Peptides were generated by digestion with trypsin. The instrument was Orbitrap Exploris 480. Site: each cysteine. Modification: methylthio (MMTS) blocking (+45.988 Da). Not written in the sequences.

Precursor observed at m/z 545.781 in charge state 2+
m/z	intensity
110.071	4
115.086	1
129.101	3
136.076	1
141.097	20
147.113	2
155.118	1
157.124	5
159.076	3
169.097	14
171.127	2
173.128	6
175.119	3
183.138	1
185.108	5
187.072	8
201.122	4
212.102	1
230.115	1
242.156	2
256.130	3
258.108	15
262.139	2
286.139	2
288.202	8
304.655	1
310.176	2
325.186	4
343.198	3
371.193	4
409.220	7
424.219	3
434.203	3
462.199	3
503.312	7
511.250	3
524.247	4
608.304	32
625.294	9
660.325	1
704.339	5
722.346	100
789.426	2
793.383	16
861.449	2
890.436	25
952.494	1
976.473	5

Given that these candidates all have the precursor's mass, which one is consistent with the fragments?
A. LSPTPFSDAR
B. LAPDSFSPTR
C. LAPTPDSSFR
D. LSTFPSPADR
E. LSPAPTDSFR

E: LSPAPTDSFR.

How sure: secure
Ion assignments:
  169.097 int PA
  173.128 a2+
  175.119 y1+
  201.122 b2+
  256.130 int SPA
  409.220 y3+
  524.247 y4+
  625.294 y5+
  704.339 y6-H2O+
  722.346 y6+
  793.383 y7+
  890.436 y8+